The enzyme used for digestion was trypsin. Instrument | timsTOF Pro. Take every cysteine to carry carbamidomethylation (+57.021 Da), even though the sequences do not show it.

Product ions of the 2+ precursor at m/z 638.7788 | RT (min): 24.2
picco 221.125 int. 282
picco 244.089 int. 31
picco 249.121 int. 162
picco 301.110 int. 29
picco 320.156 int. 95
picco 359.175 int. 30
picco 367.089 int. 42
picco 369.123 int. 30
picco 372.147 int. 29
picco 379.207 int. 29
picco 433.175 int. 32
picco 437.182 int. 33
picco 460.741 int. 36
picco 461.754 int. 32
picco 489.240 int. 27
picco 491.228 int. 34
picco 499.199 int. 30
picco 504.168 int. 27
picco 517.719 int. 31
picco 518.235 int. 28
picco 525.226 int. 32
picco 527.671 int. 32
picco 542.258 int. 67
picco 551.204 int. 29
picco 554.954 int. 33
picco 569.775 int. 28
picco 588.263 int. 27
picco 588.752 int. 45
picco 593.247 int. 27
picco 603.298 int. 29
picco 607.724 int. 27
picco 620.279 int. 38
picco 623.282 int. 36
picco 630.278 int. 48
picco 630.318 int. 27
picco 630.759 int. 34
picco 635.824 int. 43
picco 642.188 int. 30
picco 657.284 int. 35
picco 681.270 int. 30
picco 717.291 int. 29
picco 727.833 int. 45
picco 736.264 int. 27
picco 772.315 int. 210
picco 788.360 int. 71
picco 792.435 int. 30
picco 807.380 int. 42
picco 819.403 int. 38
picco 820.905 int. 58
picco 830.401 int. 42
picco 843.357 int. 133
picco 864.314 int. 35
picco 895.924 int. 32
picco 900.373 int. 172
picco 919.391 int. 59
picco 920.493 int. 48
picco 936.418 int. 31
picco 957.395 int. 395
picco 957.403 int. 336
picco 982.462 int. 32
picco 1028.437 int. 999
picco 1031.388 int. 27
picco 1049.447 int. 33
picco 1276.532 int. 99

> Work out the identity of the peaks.
221.125 = a2; 249.121 = b2; 320.156 = b3; 359.175 = b4-H2O; 379.207 = y3; 542.258 = y4; 588.263 = y11²⁺; 620.279 = b7; 630.278 = prec-NH3²⁺; 657.284 = y5; 717.291 = b8-H2O; 772.315 = y6; 843.357 = y7; 900.373 = y8; 957.395 = y9; 1028.437 = y10

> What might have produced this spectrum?
TFAGGADDYMTK
How sure: 99%

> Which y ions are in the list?
y3, y4, y5, y6, y7, y8, y9, y10 and y11.

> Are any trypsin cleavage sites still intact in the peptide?
The peptide contains none.